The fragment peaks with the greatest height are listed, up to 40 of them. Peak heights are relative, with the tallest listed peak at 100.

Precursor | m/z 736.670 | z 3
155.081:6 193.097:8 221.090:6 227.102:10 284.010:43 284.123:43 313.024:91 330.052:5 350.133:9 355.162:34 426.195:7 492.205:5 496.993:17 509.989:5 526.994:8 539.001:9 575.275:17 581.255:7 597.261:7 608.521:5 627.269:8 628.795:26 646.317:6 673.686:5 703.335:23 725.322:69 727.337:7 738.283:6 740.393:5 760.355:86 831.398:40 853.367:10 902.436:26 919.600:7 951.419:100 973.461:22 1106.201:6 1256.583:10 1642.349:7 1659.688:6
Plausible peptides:
1. [Acetyl]-GPGASGEQPEPGEAAAGGAAEEAR	good
Theoretical neutral mass: 2206.9727 Da
Bond coverage: 8 of 23
Observed mass: 2206.988 Da
Stretches of unproven order: G1-E10, P11-E13, A20-R24
Labelled peaks:
575.275  y5
646.317  y6
703.335  y7
760.355  y8
831.398  y9
902.436  y10
973.461  y11
1256.583  y14
628.795  y14++
284.123  internal-EPG
355.162  internal-EQP
426.195  internal-PGEAA
581.255  internal-PEPGEA

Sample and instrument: Material from Homo sapiens was analysed. The peptides come from proteins digested with trypsin. The technique used to fragment the peptides was HCD.